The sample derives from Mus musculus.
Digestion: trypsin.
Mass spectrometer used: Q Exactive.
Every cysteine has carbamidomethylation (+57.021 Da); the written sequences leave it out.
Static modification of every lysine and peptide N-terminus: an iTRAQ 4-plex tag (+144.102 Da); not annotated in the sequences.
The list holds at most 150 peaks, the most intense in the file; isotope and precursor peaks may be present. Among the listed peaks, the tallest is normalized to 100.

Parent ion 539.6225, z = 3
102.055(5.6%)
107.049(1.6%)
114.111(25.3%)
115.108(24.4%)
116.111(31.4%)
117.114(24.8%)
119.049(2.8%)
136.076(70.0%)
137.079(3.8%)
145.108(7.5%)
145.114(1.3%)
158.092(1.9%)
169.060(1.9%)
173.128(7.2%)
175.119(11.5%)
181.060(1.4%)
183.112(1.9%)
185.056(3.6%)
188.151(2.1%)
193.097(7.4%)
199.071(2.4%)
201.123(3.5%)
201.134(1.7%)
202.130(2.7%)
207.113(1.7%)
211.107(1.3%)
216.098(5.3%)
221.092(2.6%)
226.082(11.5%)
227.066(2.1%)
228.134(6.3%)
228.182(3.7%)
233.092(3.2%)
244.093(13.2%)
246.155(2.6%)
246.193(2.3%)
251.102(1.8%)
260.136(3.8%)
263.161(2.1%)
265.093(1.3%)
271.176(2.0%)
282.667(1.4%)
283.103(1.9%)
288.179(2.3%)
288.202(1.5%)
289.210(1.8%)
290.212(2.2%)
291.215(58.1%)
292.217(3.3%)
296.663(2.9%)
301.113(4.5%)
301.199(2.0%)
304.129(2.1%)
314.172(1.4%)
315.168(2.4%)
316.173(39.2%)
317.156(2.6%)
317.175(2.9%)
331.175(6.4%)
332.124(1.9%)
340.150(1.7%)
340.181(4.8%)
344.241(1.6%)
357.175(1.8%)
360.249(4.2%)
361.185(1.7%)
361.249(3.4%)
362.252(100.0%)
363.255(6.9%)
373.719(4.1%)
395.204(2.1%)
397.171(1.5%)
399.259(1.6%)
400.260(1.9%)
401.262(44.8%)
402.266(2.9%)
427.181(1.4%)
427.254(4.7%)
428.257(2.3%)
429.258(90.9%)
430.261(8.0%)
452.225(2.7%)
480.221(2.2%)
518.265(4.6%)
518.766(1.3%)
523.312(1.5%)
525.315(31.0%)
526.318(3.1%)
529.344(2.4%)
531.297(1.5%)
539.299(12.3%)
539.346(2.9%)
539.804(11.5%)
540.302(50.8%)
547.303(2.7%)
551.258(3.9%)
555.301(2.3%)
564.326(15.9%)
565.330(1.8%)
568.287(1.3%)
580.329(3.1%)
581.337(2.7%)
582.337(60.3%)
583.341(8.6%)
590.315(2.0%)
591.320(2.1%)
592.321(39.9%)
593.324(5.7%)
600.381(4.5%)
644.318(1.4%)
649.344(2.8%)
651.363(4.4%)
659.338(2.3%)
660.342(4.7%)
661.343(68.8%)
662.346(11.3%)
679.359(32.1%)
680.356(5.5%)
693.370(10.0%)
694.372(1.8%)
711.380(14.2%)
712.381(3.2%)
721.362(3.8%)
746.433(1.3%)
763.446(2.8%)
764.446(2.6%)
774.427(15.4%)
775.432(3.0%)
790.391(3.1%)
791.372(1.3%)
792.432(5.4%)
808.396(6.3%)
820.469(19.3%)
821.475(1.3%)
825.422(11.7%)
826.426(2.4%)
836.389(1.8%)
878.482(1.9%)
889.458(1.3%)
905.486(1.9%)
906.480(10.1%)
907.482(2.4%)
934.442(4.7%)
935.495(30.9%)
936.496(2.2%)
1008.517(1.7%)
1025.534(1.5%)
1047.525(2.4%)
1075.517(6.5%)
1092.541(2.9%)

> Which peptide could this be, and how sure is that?
* GNIYSLNEGYAK, probability 0.99

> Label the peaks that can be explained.
291.215 y1, 362.252 y2, 525.315 y3, 263.161 y3(2+), 582.337 y4, 711.380 y5, 825.422 y6, 1025.534 y8, 202.130 b1, 316.173 b2, 429.258 b3, 592.321 b4, 679.359 b5, 792.432 b6, 906.480 b7, 1092.541 b9, 344.241 y2-H2O, 564.326 y4-H2O, 693.370 y5-H2O, 808.396 y6-NH3, 1008.517 y8-NH3, 661.343 b5-H2O, 774.427 b6-H2O, 889.458 b7-NH3, 1075.517 b9-NH3, 288.179 a2, 401.262 a3, 651.363 a5, 764.446 a6, 878.482 a7, 173.128 int SL-CO, 183.112 int SL-H2O, 193.097 int GY-CO, 201.123 int SL, 216.098 int NE-CO, 221.092 int GY, 226.082 int NE-H2O, 228.134 int NI, 233.092 int YS-H2O, 244.093 int NE, 251.102 int YS, 283.103 int NEG-H2O, 301.113 int NEG, 315.168 int SLN, 357.175 int LNE, 102.055 Imm-E, 136.076 Imm-Y, 145.108 tag ion, 114.111 reporter ion, 115.108 reporter ion, 116.111 reporter ion, 117.114 reporter ion, 137.079 Imm-Y+i, 292.217 y1+i, 317.175 b2+i, 363.255 y2+i, 402.266 a3+i, 430.261 b3+i, 526.318 y3+i, 565.330 y4-H2O+i, 583.341 y4+i, 593.324 b4+i, 662.346 b5-H2O+i, 680.356 b5+i, 694.372 y5-H2O+i, 712.381 y5+i, 775.432 b6-H2O+i, 826.426 y6+i, 907.482 b7+i

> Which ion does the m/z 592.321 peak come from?
What appears at m/z 592.321 is b4, namely the first 4 residues (GNIY), charge 1+.

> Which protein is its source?
Fructose-1,6-bisphosphatase 1 (Fbp1, Q9QXD6), residues 207 to 218 (shared; other genes: 1).

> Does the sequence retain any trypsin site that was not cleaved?
Count: 0.